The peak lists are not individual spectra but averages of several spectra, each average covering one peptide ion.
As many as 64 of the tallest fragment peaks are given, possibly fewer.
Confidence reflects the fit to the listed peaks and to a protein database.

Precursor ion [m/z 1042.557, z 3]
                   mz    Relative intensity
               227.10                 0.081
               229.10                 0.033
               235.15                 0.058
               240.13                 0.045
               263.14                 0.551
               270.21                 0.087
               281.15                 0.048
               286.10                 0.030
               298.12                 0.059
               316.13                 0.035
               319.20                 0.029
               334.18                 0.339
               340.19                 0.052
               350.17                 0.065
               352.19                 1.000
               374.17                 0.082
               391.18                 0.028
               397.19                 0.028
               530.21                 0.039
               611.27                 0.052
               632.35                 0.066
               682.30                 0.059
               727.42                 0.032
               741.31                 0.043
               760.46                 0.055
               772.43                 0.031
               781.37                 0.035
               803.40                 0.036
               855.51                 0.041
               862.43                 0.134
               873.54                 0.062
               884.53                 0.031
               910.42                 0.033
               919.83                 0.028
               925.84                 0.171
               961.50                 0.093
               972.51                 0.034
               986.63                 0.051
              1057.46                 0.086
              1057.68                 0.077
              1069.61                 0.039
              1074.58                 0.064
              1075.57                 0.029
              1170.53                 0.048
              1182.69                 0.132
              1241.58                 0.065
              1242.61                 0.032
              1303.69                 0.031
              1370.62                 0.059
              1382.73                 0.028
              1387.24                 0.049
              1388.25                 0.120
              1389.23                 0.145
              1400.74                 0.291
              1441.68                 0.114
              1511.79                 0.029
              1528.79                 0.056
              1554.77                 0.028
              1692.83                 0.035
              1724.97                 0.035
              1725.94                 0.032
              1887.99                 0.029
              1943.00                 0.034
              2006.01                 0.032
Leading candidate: VDIKPF(+0.98)AIQGLPMSVQPTQLVTETLNER (prob. 90%)
Formula: C139H229N35O44S
Explained intensity: 17%
From protein: Chromosome partition protein MukB (mukB, P22523)
Taxon: Escherichia coli
Residues whose order the peaks leave open: V1-A7, I8-L11, P12-V15, T18-Q19, T22-E23, T24-R28
Fragment annotation:
- 632.35: y5
- 862.43: y7
- 961.50: y8
- 1074.58: y9
- 1303.69: y11
- 1400.74: y12
- 1528.79: y13
- 1943.00: y17
- 772.43: b7
- 1725.94: b16
- 1382.73: y12-H2O
- 1511.79: y13-NH3
- 1075.57: y9 13C

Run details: Sample source (organism): Escherichia coli. Ion dissociation was performed by HCD.